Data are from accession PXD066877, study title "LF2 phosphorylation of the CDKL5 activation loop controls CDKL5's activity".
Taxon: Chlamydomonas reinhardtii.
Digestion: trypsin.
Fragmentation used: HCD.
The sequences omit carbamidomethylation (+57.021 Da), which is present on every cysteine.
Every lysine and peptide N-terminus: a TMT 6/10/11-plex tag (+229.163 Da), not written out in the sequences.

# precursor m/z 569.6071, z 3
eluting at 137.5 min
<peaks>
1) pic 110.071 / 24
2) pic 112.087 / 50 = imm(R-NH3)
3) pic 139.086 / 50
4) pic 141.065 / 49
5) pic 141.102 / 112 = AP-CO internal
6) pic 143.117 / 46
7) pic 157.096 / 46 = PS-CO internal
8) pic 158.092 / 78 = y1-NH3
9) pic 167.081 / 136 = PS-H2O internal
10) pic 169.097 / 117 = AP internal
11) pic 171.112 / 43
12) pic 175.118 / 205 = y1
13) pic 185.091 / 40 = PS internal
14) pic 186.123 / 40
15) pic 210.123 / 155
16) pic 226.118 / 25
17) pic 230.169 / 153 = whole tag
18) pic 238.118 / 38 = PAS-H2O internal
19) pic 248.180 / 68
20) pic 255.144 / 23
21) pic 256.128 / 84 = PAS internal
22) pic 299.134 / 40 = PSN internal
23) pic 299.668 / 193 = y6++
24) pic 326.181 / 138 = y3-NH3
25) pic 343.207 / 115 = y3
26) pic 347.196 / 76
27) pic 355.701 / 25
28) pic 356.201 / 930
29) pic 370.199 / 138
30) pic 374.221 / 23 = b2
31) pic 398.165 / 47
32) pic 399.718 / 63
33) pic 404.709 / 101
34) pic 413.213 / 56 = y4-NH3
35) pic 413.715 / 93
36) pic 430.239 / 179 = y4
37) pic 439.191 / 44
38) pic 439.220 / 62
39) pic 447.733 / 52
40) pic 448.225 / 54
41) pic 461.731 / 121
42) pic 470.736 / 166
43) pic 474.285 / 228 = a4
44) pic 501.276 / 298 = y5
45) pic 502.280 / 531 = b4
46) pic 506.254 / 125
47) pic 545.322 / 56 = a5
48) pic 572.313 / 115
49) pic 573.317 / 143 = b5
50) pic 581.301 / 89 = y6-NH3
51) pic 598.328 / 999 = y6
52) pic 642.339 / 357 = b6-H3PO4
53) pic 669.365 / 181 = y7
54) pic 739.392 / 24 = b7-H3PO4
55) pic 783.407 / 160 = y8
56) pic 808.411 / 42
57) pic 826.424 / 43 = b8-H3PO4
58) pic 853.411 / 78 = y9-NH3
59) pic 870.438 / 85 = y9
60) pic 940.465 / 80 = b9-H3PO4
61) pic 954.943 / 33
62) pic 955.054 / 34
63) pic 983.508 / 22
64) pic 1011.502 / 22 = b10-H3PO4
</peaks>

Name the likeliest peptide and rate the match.
  GSGAAS[Phospho]PSNAPASPAR, 99%

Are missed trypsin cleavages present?
No, none.

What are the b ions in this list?
b2, b4 and b5.

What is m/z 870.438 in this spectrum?
It is y9 at m/z 870.438: the last 9 residues (SNAPASPAR), charge 1+.